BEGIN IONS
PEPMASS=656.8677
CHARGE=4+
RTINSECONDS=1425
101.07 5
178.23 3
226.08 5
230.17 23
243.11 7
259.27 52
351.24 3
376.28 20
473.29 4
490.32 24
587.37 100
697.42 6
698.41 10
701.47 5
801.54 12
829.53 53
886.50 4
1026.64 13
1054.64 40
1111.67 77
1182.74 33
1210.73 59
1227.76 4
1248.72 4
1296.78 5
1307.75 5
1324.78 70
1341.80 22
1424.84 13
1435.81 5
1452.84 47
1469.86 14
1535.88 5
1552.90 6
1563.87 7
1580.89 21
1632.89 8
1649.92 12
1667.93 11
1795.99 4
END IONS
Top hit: (+229.16)-NK(+229.16)QPQGVNQQSAGNQPNK(+229.16)
Match confidence: 0.99
PTMs: a TMT 6/10/11-plex tag on the N-terminus, a TMT 6/10/11-plex tag on K2 and a TMT 6/10/11-plex tag on K18
Share of listed intensity explained: 84%
Backbone bonds with an ion: 14 of 17
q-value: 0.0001
Annotated peaks:
m/z 101.07: immonium Q
m/z 230.17: cleaved tag
m/z 243.11: int NQ
m/z 351.24: b2^2
m/z 376.28: y1
m/z 473.29: y2-17
m/z 490.32: y2
m/z 587.37: y3
m/z 697.42: y4-18
m/z 698.41: y4-17
m/z 701.47: b2
m/z 801.54: a3
m/z 829.53: b3
m/z 886.50: y6
m/z 1054.64: b5
m/z 1111.67: b6
m/z 1182.74: a7
m/z 1210.73: b7
m/z 1296.78: a8
m/z 1307.75: b8-17
m/z 1324.78: b8
m/z 1424.84: a9
m/z 1435.81: b9-17
m/z 1452.84: b9
m/z 1552.90: a10
m/z 1563.87: b10-17
m/z 1580.89: b10
m/z 1649.92: b11-18
m/z 1667.93: b11
m/z 1795.99: b13

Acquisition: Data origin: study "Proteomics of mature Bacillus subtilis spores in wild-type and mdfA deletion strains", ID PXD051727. The origin of the sample is Bacillus subtilis PY79. Sample details: strain: PY79; material: mature spores; extract: high pH reversed-phase peptide fraction; fraction: 5. The protease here was trypsin. Instrument used: Orbitrap Fusion.